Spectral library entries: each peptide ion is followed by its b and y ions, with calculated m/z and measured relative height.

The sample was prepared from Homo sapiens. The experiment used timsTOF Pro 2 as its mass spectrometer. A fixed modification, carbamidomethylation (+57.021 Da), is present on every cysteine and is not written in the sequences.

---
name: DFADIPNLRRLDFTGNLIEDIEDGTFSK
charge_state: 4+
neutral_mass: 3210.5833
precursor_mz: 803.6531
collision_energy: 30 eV
moz: [448.722, 539.282, 570.756, 654.309, 783.352, 896.436, 923.466, 980.008, 1011.463, 1036.550, 1101.071, 1140.505, 1158.585, 1215.127]
abundance: [67.77, 64.45, 36.67, 63.33, 47.78, 35.55, 94.43, 100.00, 13.33, 42.21, 66.65, 54.44, 56.69, 11.11]
ann: ["y8++", "y5", "y10++", "y6", "y7", "y8", "b16++", "b17++", "y9", "b18++", "b19++", "y10", "b20++", "b21++"]

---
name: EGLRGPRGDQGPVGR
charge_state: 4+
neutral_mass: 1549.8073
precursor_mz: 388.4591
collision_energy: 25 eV
moz: [232.140, 331.209, 383.720, 412.230, 428.262, 456.257, 469.744, 485.283, 513.278, 519.776, 533.773, 548.286, 562.284, 610.331, 613.342, 766.432]
abundance: [43.19, 59.67, 26.15, 30.10, 85.79, 44.31, 97.71, 37.50, 15.34, 43.75, 47.17, 38.65, 100.00, 17.61, 40.92, 15.34]
ann: ["y2", "y3", "b7++", "b8++", "y4", "b4", "b9++", "y5", "b5", "y10++", "b10++", "y11++", "b11++", "b6", "y6", "b7"]

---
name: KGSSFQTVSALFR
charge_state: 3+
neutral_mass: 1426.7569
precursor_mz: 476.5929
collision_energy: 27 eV
moz: [318.161, 322.187, 360.188, 368.685, 435.271, 461.261, 461.735, 497.254, 506.309, 507.256, 593.341, 621.828, 635.315, 692.409, 736.362, 793.457, 835.431, 921.515, 922.463, 993.500]
abundance: [32.45, 38.94, 32.06, 63.72, 17.94, 23.67, 24.05, 25.20, 33.96, 50.78, 45.80, 29.76, 33.59, 46.95, 100.00, 23.67, 43.14, 19.85, 12.60, 21.37]
ann: ["b6++", "y2", "b4", "b7++", "y3", "y8++", "b9++", "b10++", "y4", "b5", "y5", "y11++", "b6", "y6", "b7", "y7", "b8", "y8", "b9", "b10"]

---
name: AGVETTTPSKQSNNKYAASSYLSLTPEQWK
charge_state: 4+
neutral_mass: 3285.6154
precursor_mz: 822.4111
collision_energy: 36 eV
moz: [333.192, 344.177, 357.177, 494.759, 551.301, 559.272, 590.293, 660.320, 687.346, 772.389, 788.394, 901.478, 968.474, 972.500, 988.510, 1011.990, 1093.522, 1094.039, 1100.558, 1101.594, 1150.064, 1193.580, 1250.122, 1300.646, 1301.633]
abundance: [30.57, 42.36, 8.33, 51.37, 39.58, 56.25, 40.97, 31.93, 52.10, 36.11, 100.00, 17.36, 43.75, 74.32, 20.84, 22.22, 34.03, 20.14, 7.64, 43.75, 26.39, 22.22, 18.75, 33.33, 16.66]
ann: ["y2", "y5++", "b4", "y8++", "y9++", "b6", "y4", "b7", "y5", "b15++", "y6", "y7", "b19++", "b10", "y8", "b20++", "b21++", "y19++", "b11", "y9", "b22++", "b23++", "b24++", "b25++", "b13"]

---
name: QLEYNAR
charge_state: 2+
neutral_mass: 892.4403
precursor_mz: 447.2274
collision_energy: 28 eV
moz: [246.156, 360.199, 523.262, 652.305, 719.336, 765.389]
abundance: [9.84, 17.54, 61.47, 100.00, 3.28, 61.62]
ann: ["y2", "y3", "y4", "y5", "b6", "y6"]

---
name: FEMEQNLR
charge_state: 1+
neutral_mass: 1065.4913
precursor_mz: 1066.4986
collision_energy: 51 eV
moz: [402.246, 530.305, 779.303, 790.388, 892.387]
abundance: [53.27, 70.65, 100.00, 32.62, 54.35]
ann: ["y3", "y4", "b6", "y6", "b7"]

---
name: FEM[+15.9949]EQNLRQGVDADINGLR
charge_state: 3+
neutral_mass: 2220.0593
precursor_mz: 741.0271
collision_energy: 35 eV
moz: [424.154, 459.267, 553.196, 572.352, 625.285, 657.350, 674.819, 687.378, 713.892, 758.416, 770.913, 834.942, 873.442, 899.464, 908.382, 972.511, 972.981, 1029.532, 1037.503, 1064.483, 1157.591, 1192.542, 1249.563]
abundance: [32.96, 35.79, 29.54, 17.04, 31.25, 46.02, 54.54, 65.92, 38.65, 52.29, 61.38, 25.00, 38.65, 38.06, 30.69, 34.08, 100.00, 15.34, 59.08, 21.59, 31.81, 25.56, 6.82]
ann: ["b3", "y4", "b4", "y5", "b10++", "y12++", "b11++", "y6", "y13++", "y7", "y14++", "y15++", "y8", "y16++", "b7", "y9", "y17++", "y10", "y18++", "b8", "y11", "b9", "b10"]

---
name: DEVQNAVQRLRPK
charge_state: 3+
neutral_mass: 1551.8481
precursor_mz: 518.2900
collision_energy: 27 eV
moz: [245.077, 344.145, 399.259, 400.267, 448.793, 472.204, 484.312, 513.351, 541.333, 586.247, 605.362, 654.897, 655.352, 657.284, 719.418]
abundance: [13.72, 11.77, 14.56, 17.37, 22.69, 11.49, 18.21, 24.08, 100.00, 17.93, 22.13, 50.98, 22.97, 13.72, 22.13]
ann: ["b2", "b3", "y6++", "y3", "y7++", "b4", "y8++", "y4", "y9++", "b5", "y10++", "y11++", "b11++", "b6", "y12++"]

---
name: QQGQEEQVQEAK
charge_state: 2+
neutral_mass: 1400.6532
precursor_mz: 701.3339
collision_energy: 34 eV
moz: [218.150, 257.124, 314.146, 347.193, 442.204, 475.251, 571.247, 574.320, 700.290, 702.378, 831.421, 927.417, 960.463, 1055.475, 1088.522, 1145.543]
abundance: [52.78, 29.64, 67.58, 47.22, 52.78, 62.94, 26.86, 67.58, 25.93, 42.60, 54.64, 33.33, 100.00, 55.57, 21.30, 55.57]
ann: ["y2", "b2", "b3", "y3", "b4", "y4", "b5", "y5", "b6", "y6", "y7", "b8", "y8", "b9", "y9", "y10"]

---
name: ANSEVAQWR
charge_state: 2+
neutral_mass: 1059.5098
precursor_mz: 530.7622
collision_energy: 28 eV
moz: [273.119, 361.198, 402.162, 489.257, 560.294, 659.362, 788.405, 875.437, 989.480]
abundance: [44.90, 43.87, 22.96, 26.54, 90.28, 78.08, 48.46, 100.00, 22.96]
ann: ["b3", "y2", "b4", "y3", "y4", "y5", "y6", "y7", "y8"]

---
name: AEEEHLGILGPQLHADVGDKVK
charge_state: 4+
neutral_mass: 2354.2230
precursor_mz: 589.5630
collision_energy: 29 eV
moz: [246.181, 374.276, 541.304, 546.325, 573.793, 596.231, 605.333, 645.393, 653.859, 682.370, 694.364, 709.315, 738.912, 760.420, 766.337, 795.454, 823.965, 831.457, 855.926, 879.421, 880.507, 949.036, 968.516, 992.505, 1055.532, 1081.600, 1209.659]
abundance: [14.55, 29.10, 28.37, 21.81, 36.72, 58.20, 25.10, 22.55, 25.46, 100.00, 3.64, 21.09, 41.46, 33.08, 51.66, 23.28, 15.64, 19.27, 17.46, 31.64, 26.54, 17.82, 27.64, 19.27, 8.73, 21.81, 9.82]
ann: ["y2", "y3", "y10++", "y5", "b11++", "b5", "y11++", "y6", "y12++", "y13++", "b13++", "b6", "y14++", "y7", "b7", "y15++", "y16++", "y8", "b16++", "b8", "y17++", "y18++", "y9", "b9", "b20++", "y10", "y11"]